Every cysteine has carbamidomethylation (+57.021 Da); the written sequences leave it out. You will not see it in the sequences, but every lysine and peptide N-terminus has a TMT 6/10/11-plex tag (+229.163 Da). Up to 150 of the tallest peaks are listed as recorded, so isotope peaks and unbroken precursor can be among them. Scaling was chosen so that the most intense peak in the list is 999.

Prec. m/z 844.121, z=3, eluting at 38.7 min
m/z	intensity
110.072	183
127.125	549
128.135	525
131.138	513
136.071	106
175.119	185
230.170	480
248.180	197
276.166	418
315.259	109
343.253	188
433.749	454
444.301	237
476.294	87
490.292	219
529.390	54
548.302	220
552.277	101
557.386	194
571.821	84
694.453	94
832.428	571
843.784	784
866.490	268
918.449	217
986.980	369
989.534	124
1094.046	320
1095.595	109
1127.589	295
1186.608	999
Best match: LTIHGDLYYEGKEFETR as its M+1 isotope, probability 99%
PTMs: only the fixed ones; Formula: C110[13C]8H179N25[15N]2O34; Share of listed intensity explained: 84%; Cleavages seen: 11 of 16; From protein: Splicing factor 3B subunit 2 (SF3B2, Q13435); Residues: 584-600; Taxon: Homo sapiens; Neutral mass: 2529.341 Da (M+1 peak); Order taken from the database: G5-D6, Y9-E10, G11-E13, F14-E15
Peak assignments:
* 843.784 = precursor^3+
* 832.428 = y11^2+
* 127.125 = reporter ion
* 128.135 = reporter ion
* 131.138 = reporter ion
* 230.170 = cleaved tag
* 433.749 = b6^2+
* 276.166 = y2
* 986.980 = y14^2+
* 1094.046 = y16^2+
* 1127.589 = b15^2+
* 866.490 = b6
* 444.301 = b2
* 548.302 = y7^2+
* 490.292 = b7^2+
* 918.449 = y13^2+
* 557.386 = b3
* 343.253 = b1
* 175.119 = y1
* 110.072 = imm H
* 989.534 = b13^2+
* 315.259 = a1
* 1095.595 = y7
* 552.277 = y4
* 571.821 = b8^2+
* 529.390 = a3

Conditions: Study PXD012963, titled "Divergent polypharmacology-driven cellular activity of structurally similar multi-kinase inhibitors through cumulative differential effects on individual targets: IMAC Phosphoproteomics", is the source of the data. This sample is of Homo sapiens origin. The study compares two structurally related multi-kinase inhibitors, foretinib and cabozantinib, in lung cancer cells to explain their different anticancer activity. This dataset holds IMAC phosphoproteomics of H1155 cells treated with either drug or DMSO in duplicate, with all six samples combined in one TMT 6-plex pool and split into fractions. Recorded for this sample: strain: NCI-H1155; material: cells; health: lung cancer cell line; dose: 1 µM; time: 3 h; extract: IMAC phosphopeptide enrichment; tmt channels: DMSO vehicle, foretinib, cabozantinib (duplicates each). The digest was prepared with trypsin. Tandem mass spectra were obtained on Q Exactive.